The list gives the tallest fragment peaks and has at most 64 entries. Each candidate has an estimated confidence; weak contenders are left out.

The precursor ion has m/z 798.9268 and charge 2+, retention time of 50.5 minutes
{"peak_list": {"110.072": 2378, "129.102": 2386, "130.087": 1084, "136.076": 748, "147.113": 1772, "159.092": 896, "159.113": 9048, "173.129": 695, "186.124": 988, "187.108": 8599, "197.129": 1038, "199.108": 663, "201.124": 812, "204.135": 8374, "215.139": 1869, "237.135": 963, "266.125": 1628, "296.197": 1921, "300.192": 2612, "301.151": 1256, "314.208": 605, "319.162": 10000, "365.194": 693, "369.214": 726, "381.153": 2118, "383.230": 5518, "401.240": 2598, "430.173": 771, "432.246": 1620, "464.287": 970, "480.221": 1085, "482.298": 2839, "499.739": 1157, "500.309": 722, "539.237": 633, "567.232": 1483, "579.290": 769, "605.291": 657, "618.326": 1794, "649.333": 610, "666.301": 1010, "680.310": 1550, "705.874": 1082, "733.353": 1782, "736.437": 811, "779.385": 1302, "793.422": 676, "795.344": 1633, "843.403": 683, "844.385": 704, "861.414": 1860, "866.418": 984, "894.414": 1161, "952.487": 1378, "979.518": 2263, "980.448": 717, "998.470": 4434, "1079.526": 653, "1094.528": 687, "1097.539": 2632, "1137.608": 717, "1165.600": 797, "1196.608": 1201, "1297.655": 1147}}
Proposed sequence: SVLTVVHQDWLN(deam)GK (very high)
Mods: deamidation on N12; Calculated monoisotopic mass: 1595.8308 Da; Mass error: +5.2 ppm; Matched intensity: 86%; From protein: Immunoglobulin heavy constant gamma 2 (IGHG2, P01859); Residues: 183-196; Taxon: Homo sapiens; Neutral mass: 1595.839 Da
Marked peaks:
110.072,imm. H
129.102,y1-H2O
130.087,y1-NH3
147.113,y1
159.092,imm. W
159.113,a2
173.129,internal TV-CO
186.124,y2-H2O
187.108,b2
197.129,internal LT-H2O
201.124,internal TV
204.135,y2
215.139,internal LT
237.135,internal VH
266.125,internal HQ
296.197,internal VLT-H2O
300.192,b3
301.151,y3-H2O
314.208,internal VLT
319.162,y3
365.194,internal VHQ
381.153,internal HQD
383.230,b4-H2O
401.240,b4
430.173,internal QDW
432.246,y4
480.221,internal VHQD
482.298,b5-H2O
499.739,y8^2
500.309,b5
567.232,internal HQDW
618.326,y5
649.333,y11^2
705.874,y12^2
733.353,y6
736.437,b7
843.403,y7-H2O
844.385,y7-NH3
861.414,y7
979.518,b9
998.470,y8
1079.526,y9-H2O
1097.539,y9
1137.608,a10
1165.600,b10
1196.608,y10
1297.655,y11

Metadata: The sample analysed here came from Homo sapiens. Sample conditions: clinical group: histologically normal; time: adult; material: kidney; extract: basic reversed-phase peptide fractionation; method: basic reversed-phase fractionation, LTQ Orbitrap Velos; fraction: 14. Fragmentation technique: HCD.